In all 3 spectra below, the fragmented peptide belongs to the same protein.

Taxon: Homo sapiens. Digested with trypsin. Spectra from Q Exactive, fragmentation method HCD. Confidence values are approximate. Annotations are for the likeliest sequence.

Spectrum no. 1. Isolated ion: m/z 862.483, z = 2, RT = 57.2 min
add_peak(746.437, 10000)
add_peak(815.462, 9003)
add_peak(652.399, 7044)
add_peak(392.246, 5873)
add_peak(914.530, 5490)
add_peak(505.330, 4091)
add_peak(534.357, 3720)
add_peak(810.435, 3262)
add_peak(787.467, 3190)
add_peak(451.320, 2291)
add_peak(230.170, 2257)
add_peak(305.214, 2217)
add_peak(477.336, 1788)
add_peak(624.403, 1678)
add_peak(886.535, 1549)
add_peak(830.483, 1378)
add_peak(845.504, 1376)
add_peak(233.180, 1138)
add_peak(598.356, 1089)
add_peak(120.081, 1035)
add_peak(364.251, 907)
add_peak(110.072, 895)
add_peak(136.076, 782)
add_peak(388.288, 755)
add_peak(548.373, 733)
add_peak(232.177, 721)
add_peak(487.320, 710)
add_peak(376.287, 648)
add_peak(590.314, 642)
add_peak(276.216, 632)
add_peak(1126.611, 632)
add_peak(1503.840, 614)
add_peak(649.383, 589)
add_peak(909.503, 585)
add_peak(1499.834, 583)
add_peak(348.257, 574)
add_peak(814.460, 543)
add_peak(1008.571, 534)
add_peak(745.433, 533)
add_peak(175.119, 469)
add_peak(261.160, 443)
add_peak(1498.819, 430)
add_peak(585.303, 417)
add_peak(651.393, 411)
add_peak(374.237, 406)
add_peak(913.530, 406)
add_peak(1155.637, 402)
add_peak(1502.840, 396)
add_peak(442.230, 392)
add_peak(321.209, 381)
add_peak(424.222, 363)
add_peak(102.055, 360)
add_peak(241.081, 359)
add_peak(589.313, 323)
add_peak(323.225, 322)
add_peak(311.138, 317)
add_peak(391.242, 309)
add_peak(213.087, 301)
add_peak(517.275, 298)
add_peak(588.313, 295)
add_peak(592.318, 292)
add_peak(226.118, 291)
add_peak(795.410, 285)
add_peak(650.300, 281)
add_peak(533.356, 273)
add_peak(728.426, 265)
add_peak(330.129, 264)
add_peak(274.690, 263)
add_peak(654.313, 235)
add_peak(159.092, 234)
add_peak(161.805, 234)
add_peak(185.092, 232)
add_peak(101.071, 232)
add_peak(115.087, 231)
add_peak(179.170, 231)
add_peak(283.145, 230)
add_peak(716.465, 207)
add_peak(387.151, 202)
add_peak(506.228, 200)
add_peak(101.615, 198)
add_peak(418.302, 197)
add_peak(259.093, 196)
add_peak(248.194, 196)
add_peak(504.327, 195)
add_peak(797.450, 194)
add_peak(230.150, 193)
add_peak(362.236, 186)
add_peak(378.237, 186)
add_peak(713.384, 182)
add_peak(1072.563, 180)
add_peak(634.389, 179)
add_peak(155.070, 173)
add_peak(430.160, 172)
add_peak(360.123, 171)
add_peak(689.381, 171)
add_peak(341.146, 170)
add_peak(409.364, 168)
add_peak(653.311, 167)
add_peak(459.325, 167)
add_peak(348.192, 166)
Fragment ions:
* 451.320 = y1
* 598.356 = y2
* 713.384 = y3
* 810.435 = y4
* 909.503 = y5
* 1072.563 = y6
* 392.246 = b1
* 505.330 = b2
* 652.399 = b3
* 815.462 = b4
* 914.530 = b5
* 1126.611 = b7
* 534.357 = y2-CH4SO
* 649.383 = y3-CH4SO
* 746.437 = y4-CH4SO
* 845.504 = y5-CH4SO
* 1008.571 = y6-CH4SO
* 1155.637 = y7-CH4SO
* 487.320 = b2-H2O
* 634.389 = b3-H2O
* 797.450 = b4-H2O
* 364.251 = a1
* 477.336 = a2
* 624.403 = a3
* 787.467 = a4
* 886.535 = a5
* 830.483 = precursor-CH4SO^2
* 185.092 = internal-PD-CO
* 213.087 = internal-PD
* 261.160 = internal-IF
* 283.145 = internal-FY-CO
* 311.138 = internal-FY
* 360.123 = internal-PDM[Oxidation]
* 424.222 = internal-IFY
* 120.081 = immonium F
* 136.076 = immonium Y
* 305.214 = cleaved tag
Possible identities:
1. [TMTpro]-SIFYVPDM[Oxidation]K[TMTpro], probability 0.99

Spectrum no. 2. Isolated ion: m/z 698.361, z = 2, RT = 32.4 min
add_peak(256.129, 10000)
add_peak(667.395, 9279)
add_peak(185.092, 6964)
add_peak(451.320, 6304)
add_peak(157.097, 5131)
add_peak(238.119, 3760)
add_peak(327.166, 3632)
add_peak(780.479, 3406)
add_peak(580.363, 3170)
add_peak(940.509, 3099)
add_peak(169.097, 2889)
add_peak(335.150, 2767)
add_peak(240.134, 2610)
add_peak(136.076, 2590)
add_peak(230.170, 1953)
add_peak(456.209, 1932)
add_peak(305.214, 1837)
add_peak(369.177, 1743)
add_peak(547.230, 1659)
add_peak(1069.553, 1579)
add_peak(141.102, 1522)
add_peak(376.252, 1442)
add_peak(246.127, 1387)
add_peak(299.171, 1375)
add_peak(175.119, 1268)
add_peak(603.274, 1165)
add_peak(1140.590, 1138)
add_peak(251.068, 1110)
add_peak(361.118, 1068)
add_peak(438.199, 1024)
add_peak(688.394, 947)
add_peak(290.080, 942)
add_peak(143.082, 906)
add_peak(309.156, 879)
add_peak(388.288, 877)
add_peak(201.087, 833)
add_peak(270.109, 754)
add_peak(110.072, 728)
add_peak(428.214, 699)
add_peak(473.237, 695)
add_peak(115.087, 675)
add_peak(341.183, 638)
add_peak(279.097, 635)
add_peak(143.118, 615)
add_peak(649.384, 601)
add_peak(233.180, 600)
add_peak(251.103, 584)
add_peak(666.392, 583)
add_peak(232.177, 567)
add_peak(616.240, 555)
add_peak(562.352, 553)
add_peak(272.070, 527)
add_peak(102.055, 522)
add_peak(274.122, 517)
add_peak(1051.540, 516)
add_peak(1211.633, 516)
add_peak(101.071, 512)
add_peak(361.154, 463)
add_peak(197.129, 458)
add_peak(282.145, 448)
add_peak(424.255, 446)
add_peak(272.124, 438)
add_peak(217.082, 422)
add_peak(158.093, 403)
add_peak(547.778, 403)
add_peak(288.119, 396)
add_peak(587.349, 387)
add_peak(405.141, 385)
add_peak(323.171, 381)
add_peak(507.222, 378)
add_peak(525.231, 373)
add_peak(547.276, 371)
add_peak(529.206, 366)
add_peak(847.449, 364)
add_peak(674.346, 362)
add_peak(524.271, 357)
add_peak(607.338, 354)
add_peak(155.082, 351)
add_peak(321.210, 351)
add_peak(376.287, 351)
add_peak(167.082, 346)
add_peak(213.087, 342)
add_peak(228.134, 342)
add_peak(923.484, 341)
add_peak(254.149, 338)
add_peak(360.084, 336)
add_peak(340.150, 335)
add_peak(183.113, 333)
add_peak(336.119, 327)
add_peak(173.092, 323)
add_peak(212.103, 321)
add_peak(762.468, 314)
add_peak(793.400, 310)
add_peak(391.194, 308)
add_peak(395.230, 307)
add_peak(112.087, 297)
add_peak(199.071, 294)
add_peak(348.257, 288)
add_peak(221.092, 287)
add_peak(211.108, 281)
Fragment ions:
* 451.320 = y1
* 580.363 = y2
* 667.395 = y3
* 780.479 = y4
* 940.509 = y5
* 1069.553 = y6
* 1140.590 = y7
* 1211.633 = y8
* 185.092 = b2
* 256.129 = b3
* 327.166 = b4
* 456.209 = b5
* 616.240 = b6
* 562.352 = y2-H2O
* 649.384 = y3-H2O
* 762.468 = y4-H2O
* 923.484 = y5-NH3
* 1051.540 = y6-H2O
* 167.082 = b2-H2O
* 238.119 = b3-H2O
* 309.156 = b4-H2O
* 438.199 = b5-H2O
* 157.097 = a2
* 228.134 = a3
* 299.171 = a4
* 428.214 = a5
* 115.087 = internal-AA-CO
* 141.102 = internal-PA-CO
* 143.082 = internal-AA
* 169.097 = internal-PA
* 173.092 = internal-AE-CO
* 199.071 = internal-SE-H2O
* 201.087 = internal-AE
* 217.082 = internal-SE
* 240.134 = internal-PAA
* 246.127 = internal-C[Carbamidomethyl]L-CO
* 272.070 = internal-EC[Carbamidomethyl]-H2O
* 272.124 = internal-AAE
* 274.122 = internal-C[Carbamidomethyl]L
* 290.080 = internal-EC[Carbamidomethyl]
* 361.118 = internal-AEC[Carbamidomethyl]
* 361.154 = internal-C[Carbamidomethyl]LS
* 369.177 = internal-PAAE
* 529.206 = internal-PAAEC[Carbamidomethyl]
* 102.055 = immonium E
* 305.214 = cleaved tag
Possible identities:
1. SPAAEC[Carbamidomethyl]LSEK[TMTpro], probability 0.99

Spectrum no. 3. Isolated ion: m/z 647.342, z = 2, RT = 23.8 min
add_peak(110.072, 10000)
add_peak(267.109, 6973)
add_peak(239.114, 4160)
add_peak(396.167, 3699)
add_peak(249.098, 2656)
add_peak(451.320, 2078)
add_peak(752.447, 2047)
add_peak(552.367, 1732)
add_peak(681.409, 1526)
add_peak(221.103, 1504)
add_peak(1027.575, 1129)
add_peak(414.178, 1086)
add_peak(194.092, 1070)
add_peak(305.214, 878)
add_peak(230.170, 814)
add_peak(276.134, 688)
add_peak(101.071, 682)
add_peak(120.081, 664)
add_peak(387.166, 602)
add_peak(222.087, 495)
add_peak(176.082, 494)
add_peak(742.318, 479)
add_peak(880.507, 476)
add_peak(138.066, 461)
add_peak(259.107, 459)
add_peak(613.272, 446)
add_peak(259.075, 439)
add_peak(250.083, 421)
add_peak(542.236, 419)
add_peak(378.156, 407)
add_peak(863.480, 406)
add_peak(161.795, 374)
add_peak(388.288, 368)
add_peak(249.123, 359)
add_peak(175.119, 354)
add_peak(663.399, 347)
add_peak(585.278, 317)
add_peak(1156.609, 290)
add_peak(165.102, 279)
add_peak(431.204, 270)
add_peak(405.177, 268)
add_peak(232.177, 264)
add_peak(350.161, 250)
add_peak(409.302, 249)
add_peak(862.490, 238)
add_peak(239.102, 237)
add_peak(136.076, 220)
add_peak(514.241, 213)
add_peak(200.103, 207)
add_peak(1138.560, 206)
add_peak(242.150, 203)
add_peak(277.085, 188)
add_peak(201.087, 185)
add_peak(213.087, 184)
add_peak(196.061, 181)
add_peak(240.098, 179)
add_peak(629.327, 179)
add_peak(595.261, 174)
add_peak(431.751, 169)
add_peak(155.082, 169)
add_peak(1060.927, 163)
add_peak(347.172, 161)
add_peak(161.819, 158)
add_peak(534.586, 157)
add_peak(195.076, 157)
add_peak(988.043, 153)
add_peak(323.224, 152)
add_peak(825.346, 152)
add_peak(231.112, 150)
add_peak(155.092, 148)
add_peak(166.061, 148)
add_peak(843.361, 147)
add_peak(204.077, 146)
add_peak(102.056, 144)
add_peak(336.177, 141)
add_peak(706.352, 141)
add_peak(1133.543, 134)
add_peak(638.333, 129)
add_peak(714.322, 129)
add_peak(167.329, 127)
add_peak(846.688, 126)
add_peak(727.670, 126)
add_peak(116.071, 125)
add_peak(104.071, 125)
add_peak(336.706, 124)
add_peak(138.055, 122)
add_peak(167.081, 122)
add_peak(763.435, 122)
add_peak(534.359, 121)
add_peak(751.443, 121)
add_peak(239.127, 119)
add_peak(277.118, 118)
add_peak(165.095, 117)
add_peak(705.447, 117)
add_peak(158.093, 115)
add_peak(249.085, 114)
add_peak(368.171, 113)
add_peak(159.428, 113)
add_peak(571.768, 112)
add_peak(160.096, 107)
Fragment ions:
* 451.320 = y1
* 552.367 = y2
* 681.409 = y3
* 752.447 = y4
* 880.507 = y5
* 1027.575 = y6
* 1156.609 = y7
* 267.109 = b2
* 414.178 = b3
* 542.236 = b4
* 613.272 = b5
* 742.318 = b6
* 843.361 = b7
* 534.359 = y2-H2O
* 663.399 = y3-H2O
* 862.490 = y5-H2O
* 863.480 = y5-NH3
* 431.751 = y5-H2O^2
* 249.098 = b2-H2O
* 396.167 = b3-H2O
* 595.261 = b5-H2O
* 825.346 = b7-H2O
* 239.114 = a2
* 514.241 = a4
* 585.278 = a5
* 714.322 = a6
* 638.333 = precursor-H2O^2
* 200.103 = internal-QA
* 201.087 = internal-AE
* 249.123 = internal-EF-CO
* 259.107 = internal-EF-H2O
* 276.134 = internal-FQ
* 277.118 = internal-EF
* 347.172 = internal-FQA
* 387.166 = internal-EFQ-H2O
* 405.177 = internal-EFQ
* 101.071 = immonium Q
* 102.056 = immonium E
* 110.072 = immonium H
* 120.081 = immonium F
* 305.214 = cleaved tag
Possible identities:
1. HEFQAETK[TMTpro], probability 0.99

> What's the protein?
Heat shock protein 75 kDa, mitochondrial (TRAP1, Q12931).

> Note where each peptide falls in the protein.
HEFQAETK (88-95), SIFYVPDMK (341-349), SPAAECLSEK (568-577).

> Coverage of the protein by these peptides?
27 of 704 residues, which is 4%.